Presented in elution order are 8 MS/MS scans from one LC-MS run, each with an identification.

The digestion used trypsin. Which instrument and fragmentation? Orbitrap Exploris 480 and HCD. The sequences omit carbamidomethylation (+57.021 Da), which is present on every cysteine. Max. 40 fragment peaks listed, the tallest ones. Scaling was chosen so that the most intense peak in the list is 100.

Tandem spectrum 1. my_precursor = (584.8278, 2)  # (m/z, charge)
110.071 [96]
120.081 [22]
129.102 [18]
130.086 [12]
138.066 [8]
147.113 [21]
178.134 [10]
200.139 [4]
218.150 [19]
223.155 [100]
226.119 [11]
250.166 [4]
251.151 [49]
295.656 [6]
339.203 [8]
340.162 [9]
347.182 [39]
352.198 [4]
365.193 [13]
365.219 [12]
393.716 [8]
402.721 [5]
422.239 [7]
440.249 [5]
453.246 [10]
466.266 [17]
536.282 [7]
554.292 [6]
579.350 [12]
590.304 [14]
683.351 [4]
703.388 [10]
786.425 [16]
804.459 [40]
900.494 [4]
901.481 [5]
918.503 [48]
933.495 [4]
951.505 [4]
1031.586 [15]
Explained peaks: 147.113 -> y1 +K, 218.150 -> y2 +A, 365.219 -> y3 +F, 466.266 -> y4 +T, 579.350 -> y5 +L, 804.459 -> y7 +PQ, 918.503 -> y8 +N, 1031.586 -> y9 +I, 251.151 -> b2 +HI, 365.193 -> b3 +N, 590.304 -> b5 +PQ, 295.656 -> b5^2+, 703.388 -> b6 +L, 352.198 -> b6^2+, 402.721 -> b7^2+ +T, 951.505 -> b8 +F, 129.102 -> y1-H2O, 130.086 -> y1-NH3, 200.139 -> y2-H2O, 900.494 -> y8-H2O, 901.481 -> y8-NH3, 347.182 -> b3-H2O, 786.425 -> b7-H2O, 393.716 -> b7-H2O^2+, 933.495 -> b8-H2O, 223.155 -> a2, 226.119 -> internal PQ, 339.203 -> internal PQL, 340.162 -> internal NPQ, 440.249 -> internal PQLT, 453.246 -> internal INPQ, 110.071 -> imm(H), 120.081 -> imm(F)
Suggested sequence: HINPQLTFAK
Estimated confidence: 0.99
Elemental formula: C54H85N15O14 | Calculated monoisotopic mass: 1167.6400 Da

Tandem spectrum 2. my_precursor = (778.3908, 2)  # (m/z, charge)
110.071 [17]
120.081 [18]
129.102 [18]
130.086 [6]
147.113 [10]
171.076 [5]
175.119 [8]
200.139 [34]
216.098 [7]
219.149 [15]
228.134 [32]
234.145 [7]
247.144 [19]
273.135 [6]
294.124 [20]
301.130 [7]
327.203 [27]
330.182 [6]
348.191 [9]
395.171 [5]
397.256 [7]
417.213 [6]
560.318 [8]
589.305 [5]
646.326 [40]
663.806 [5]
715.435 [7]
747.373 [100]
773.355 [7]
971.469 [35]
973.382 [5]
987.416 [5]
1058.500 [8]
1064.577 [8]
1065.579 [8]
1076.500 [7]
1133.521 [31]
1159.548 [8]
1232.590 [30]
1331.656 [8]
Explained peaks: 147.113 -> y1 +K, 234.145 -> y2 +S, 715.435 -> y7, 1064.577 -> y10 +PDH, 216.098 -> b2 +NT, 129.102 -> y1-H2O, 130.086 -> y1-NH3, 110.071 -> imm(H), 120.081 -> imm(F), 1065.579 -> y10 iso1
Suggested sequence: NTFEPDHPGTLISK
Estimated confidence: 0.90
Elemental formula: C69H106N18O23 | Calculated monoisotopic mass: 1554.7678 Da

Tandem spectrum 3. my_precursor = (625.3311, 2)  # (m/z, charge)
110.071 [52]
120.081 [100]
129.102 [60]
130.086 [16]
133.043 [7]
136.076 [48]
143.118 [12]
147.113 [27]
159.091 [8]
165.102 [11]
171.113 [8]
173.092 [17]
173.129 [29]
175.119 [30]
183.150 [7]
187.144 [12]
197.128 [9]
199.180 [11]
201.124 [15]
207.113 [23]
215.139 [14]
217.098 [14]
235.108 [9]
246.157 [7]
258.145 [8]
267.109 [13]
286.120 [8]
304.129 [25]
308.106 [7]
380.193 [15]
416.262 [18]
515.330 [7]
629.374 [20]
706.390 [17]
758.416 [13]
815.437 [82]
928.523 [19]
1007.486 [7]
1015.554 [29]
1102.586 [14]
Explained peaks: 175.119 -> y1 +R, 246.157 -> y2 +A, 416.262 -> y4 +GI, 515.330 -> y5 +V, 629.374 -> y6 +N, 758.416 -> y7 +E, 815.437 -> y8 +G, 928.523 -> y9 +L, 1015.554 -> y10 +S, 1102.586 -> y11 +S, 235.108 -> b2 +FS, 217.098 -> b2-H2O, 304.129 -> b3-H2O, 207.113 -> a2, 143.118 -> internal LG-CO, 171.113 -> internal LG, 173.129 -> internal SL-CO, 201.124 -> internal SL, 258.145 -> internal SLG, 120.081 -> imm(F)
Suggested sequence: FSSLGENVGIAR
Estimated confidence: 0.99
Elemental formula: C54H88N16O18 | Calculated monoisotopic mass: 1248.6463 Da

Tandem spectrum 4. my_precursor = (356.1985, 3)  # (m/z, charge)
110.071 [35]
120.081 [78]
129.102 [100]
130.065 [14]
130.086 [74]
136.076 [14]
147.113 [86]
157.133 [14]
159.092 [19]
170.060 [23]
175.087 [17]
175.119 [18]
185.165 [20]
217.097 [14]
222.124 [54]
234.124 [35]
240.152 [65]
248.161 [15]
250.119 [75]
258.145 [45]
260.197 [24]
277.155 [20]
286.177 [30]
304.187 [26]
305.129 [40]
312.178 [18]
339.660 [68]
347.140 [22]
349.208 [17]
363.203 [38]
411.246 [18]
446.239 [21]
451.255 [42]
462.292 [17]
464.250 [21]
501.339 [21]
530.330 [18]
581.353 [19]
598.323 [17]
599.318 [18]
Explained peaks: 175.119 -> y1 +R, 312.178 -> y2 +H, 411.246 -> y3 +V, 581.353 -> y5 +GL, 110.071 -> imm(H), 159.092 -> imm(W)
Suggested sequence: WGELGLVHR
Estimated confidence: 0.90
Elemental formula: C49H75N15O12 | Calculated monoisotopic mass: 1065.5720 Da

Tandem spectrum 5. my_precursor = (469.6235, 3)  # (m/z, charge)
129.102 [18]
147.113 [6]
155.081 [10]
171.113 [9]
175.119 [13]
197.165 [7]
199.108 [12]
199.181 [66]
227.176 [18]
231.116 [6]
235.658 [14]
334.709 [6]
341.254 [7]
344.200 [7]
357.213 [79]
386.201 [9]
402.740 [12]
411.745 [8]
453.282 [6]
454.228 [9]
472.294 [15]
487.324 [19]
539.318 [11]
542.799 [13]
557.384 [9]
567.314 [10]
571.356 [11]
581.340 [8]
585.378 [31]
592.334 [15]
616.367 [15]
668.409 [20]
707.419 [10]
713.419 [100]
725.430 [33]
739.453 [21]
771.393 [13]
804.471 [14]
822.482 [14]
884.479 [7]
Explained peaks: 175.119 -> y1 +R, 235.658 -> y4^2+ +PVV, 571.356 -> y5 +T, 668.409 -> y6 +P, 334.709 -> y6^2+, 725.430 -> y7 +G, 822.482 -> y8 +P, 411.745 -> y8^2+, 341.254 -> b3 +KLV, 472.294 -> b4 +M, 585.378 -> b5 +I, 739.453 -> b7 +PG, 453.282 -> y4-NH3, 707.419 -> y7-H2O, 804.471 -> y8-H2O, 402.740 -> y8-H2O^2+, 557.384 -> a5, 344.200 -> internal LVM
Suggested sequence: KLVMIPGPTPVVR
Estimated confidence: 0.99
Elemental formula: C65H115N17O15S | Calculated monoisotopic mass: 1405.8479 Da

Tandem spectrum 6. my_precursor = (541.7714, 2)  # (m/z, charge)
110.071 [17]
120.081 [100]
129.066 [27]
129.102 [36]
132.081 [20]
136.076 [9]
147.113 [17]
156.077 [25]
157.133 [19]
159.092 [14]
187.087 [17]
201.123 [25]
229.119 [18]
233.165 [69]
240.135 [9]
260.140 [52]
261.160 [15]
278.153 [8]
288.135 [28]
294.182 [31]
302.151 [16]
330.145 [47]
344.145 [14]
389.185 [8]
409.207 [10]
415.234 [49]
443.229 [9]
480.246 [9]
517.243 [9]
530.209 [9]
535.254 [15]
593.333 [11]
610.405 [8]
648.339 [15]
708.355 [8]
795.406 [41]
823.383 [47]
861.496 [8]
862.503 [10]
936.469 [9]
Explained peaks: 147.113 -> y1 +K, 278.153 -> y2 +M, 535.254 -> y4 +EQ, 648.339 -> y5 +I, 795.406 -> y6 +F, 288.135 -> b2 +TW, 129.102 -> y1-H2O, 389.185 -> y3-NH3, 517.243 -> y4-H2O, 260.140 -> a2, 120.081 -> imm(F), 159.092 -> imm(W)
Suggested sequence: TWFIEQMK
Estimated confidence: 0.99
Elemental formula: C51H75N11O13S | Calculated monoisotopic mass: 1081.5267 Da

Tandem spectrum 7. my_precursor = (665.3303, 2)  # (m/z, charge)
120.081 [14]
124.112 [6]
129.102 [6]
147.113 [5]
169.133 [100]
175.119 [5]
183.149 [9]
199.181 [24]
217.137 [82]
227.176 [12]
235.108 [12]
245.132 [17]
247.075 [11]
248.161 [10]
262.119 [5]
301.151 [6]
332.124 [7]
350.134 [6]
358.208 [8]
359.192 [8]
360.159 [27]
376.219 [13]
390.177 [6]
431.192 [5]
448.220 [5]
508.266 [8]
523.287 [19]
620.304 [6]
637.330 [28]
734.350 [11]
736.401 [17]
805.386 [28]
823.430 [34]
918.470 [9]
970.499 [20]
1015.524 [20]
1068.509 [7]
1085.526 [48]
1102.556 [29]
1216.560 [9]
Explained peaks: 147.113 -> y1 +K, 248.161 -> y2 +T, 376.219 -> y3 +Q, 523.287 -> y4 +F, 637.330 -> y5 +N, 736.401 -> y6 +V, 823.430 -> y7 +S, 970.499 -> y8 +F, 1085.526 -> y9 +D, 1216.560 -> y10 +M, 245.132 -> b2 +LM, 360.159 -> b3 +D, 129.102 -> y1-H2O, 358.208 -> y3-H2O, 359.192 -> y3-NH3, 620.304 -> y5-NH3, 1068.509 -> y9-NH3, 217.137 -> a2, 235.108 -> internal FS, 247.075 -> internal MD, 262.119 -> internal NF, 301.151 -> internal SVN, 332.124 -> internal DFS-H2O, 350.134 -> internal DFS, 390.177 -> internal NFQ, 448.220 -> internal FSVN, 120.081 -> imm(F)
Suggested sequence: LMDFSVNFQTK
Estimated confidence: 0.99
Elemental formula: C60H92N14O18S | Calculated monoisotopic mass: 1328.6435 Da

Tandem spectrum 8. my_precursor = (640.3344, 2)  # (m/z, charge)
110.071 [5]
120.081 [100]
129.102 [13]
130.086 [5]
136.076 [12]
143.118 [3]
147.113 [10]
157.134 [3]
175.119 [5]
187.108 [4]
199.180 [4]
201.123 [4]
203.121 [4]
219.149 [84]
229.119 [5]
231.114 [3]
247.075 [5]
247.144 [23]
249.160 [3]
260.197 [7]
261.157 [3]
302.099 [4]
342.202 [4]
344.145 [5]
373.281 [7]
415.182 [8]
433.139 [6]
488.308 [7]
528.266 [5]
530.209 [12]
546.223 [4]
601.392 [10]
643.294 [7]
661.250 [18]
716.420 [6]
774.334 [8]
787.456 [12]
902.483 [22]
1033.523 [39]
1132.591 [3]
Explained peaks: 147.113 -> y1 +K, 260.197 -> y2 +I, 373.281 -> y3 +I, 488.308 -> y4 +D, 601.392 -> y5 +L, 716.420 -> y6 +D, 787.456 -> y7 +A, 902.483 -> y8 +D, 1033.523 -> y9 +M, 1132.591 -> y10 +V, 247.144 -> b2 +FV, 129.102 -> y1-H2O, 130.086 -> y1-NH3, 219.149 -> a2, 201.123 -> internal DL-CO, 229.119 -> internal DL, 247.075 -> internal MD, 302.099 -> internal DAD, 342.202 -> internal LDI, 344.145 -> internal DLD, 415.182 -> internal DADL, 433.139 -> internal MDAD, 120.081 -> imm(F)
Suggested sequence: FVMDADLDIIK
Estimated confidence: 0.99
Elemental formula: C58H94N12O18S | Calculated monoisotopic mass: 1278.6530 Da | From protein: Isoleucine--tRNA ligase (ileS, A0A857DG91) | Position in protein: 356-366